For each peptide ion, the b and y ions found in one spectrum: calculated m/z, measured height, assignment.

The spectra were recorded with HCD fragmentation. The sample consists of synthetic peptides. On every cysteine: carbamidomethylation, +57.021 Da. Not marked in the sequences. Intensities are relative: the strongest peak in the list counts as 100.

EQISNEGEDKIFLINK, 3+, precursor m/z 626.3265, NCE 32
147.113 <16> "y1"
258.108 <29> "b2"
261.156 <65> "y2"
371.193 <2> "b3"
374.240 <25> "y3"
438.289 <2> "y7++"
487.324 <15> "y4"
495.803 <4> "y8++"
588.835 <21> "y10++"
634.392 <25> "y5"
653.356 <14> "y11++"
710.378 <25> "y12++"
747.476 <11> "y6"
753.894 <100> "y13++"
810.436 <34> "y14++"
875.571 <5> "y7"
990.598 <6> "y8"
1119.641 <3> "y9"
1176.662 <10> "y10"
1305.705 <3> "y11"

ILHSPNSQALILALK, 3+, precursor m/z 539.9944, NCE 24
147.113 <7> "y1"
227.175 <6> "b2"
260.197 <7> "y2"
279.205 <3> "y5++"
331.234 <13> "y3"
331.685 <14> "b6++"
335.747 <10> "y6++"
364.234 <6> "b3"
371.265 <6> "y7++"
375.201 <17> "b7++"
435.295 <6> "y8++"
439.230 <43> "b8++"
444.318 <37> "y4"
451.266 <9> "b4"
474.749 <35> "b9++"
478.811 <7> "y9++"
531.291 <11> "b10++"
557.402 <69> "y5"
584.358 <2> "y11++"
587.833 <7> "b11++"
627.874 <3> "y12++"
644.375 <2> "b12++"
662.362 <21> "b6"
670.486 <81> "y6"
679.893 <2> "b13++"
696.404 <4> "y13++"
741.523 <100> "y7"
749.394 <12> "b7"
752.946 <2> "y14++"
869.582 <9> "y8"
877.453 <10> "b8"
948.490 <18> "b9"
956.614 <4> "y9"
1061.574 <5> "b10"

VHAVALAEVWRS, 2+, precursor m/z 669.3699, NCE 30
237.135 <92> "b2"
262.151 <3> "y2"
308.172 <70> "b3"
407.240 <18> "b4"
448.230 <4> "y3"
478.277 <13> "b5"
547.299 <7> "y4"
591.361 <7> "b6"
616.849 <6> "b11++"
619.836 <43> "y11++"
662.398 <3> "b7"
676.341 <9> "y5"
747.378 <23> "y6"
791.441 <3> "b8"
860.462 <25> "y7"
890.509 <2> "b9"
931.500 <51> "y8"
1030.568 <45> "y9"
1101.605 <100> "y10"

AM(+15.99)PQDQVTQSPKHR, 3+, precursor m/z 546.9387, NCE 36
175.119 <45> "y1"
219.080 <25> "b2"
312.178 <28> "y2"
427.236 <6> "y7++"
476.770 <17> "y8++"
537.326 <59> "y4"
540.799 <7> "y9++"
598.313 <40> "y10++"
624.358 <62> "y5"
662.342 <28> "y11++"
710.868 <97> "y12++"
752.416 <39> "y6"
853.464 <100> "y7"
952.532 <46> "y8"
1080.591 <21> "y9"
1195.618 <50> "y10"

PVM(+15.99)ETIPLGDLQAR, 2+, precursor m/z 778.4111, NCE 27
175.119 <1> "y1"
197.128 <6> "b2"
344.164 <13> "b3"
374.215 <1> "y3"
473.206 <16> "b4"
487.299 <6> "y4"
574.254 <14> "b5"
659.347 <7> "y6"
680.350 <2> "y12++"
687.338 <11> "b6"
772.431 <2> "y7"
869.484 <100> "y8"
982.568 <11> "y9"
1083.616 <7> "y10"
1212.658 <6> "y11"
1359.694 <4> "y12"

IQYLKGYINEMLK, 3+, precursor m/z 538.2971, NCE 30
147.113 <26> "y1"
242.150 <42> "b2"
260.197 <19> "y2"
391.237 <9> "y3"
405.213 <12> "b3"
520.280 <11> "y4"
548.297 <60> "y9++"
604.839 <18> "y10++"
634.323 <27> "y5"
677.347 <2> "b11++"
686.371 <100> "y11++"
703.414 <2> "b6"
733.889 <3> "b12++"
747.407 <19> "y6"
750.400 <53> "y12++"
866.477 <7> "b7"
910.470 <11> "y7"
967.492 <72> "y8"
1095.587 <30> "y9"
1208.671 <8> "y10"
1353.687 <2> "b11"

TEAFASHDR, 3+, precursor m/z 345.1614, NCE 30
175.119 <37> "y1"
214.106 <17> "y3++"
231.098 <17> "b2"
257.622 <19> "y4++"
290.146 <18> "y2"
293.141 <28> "y5++"
366.675 <24> "y6++"
402.193 <6> "y7++"
427.205 <24> "y3"
514.237 <74> "y4"
585.274 <100> "y5"
732.342 <24> "y6"
803.379 <4> "y7"

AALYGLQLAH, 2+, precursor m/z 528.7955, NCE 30
143.081 <24> "b2"
156.077 <18> "y1"
227.114 <15> "y2"
256.166 <64> "b3"
340.198 <13> "y3"
401.216 <15> "y7++"
419.229 <3> "b4"
457.758 <9> "y8++"
468.257 <11> "y4"
581.341 <12> "y5"
638.362 <100> "y6"
801.425 <83> "y7"
830.477 <4> "b8"
914.509 <18> "y8"
985.547 <2> "y9"

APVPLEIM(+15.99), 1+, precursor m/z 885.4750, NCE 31
166.053 <13> "y1"
169.097 <9> "b2"
268.166 <9> "b3"
279.137 <23> "y2"
365.218 <5> "b4"
408.180 <5> "y3"
478.302 <7> "b5"
521.264 <4> "y4"
607.345 <20> "b6"
618.317 <100> "y5"
717.385 <4> "y6"
720.429 <8> "b7"
814.438 <2> "y7"

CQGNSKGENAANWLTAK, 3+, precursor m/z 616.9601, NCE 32
147.113 <47> "y1"
218.150 <41> "y2"
289.096 <53> "b2"
319.198 <65> "y3"
346.118 <12> "b3"
431.180 <12> "b8++"
432.282 <35> "y4"
618.361 <24> "y5"
651.844 <12> "y12++"
695.360 <24> "y13++"
709.299 <6> "b13++"
732.404 <65> "y6"
752.381 <12> "y14++"
780.892 <100> "y15++"
803.441 <71> "y7"
861.352 <6> "b8"
874.478 <29> "y8"
988.521 <24> "y9"
1174.585 <29> "y11"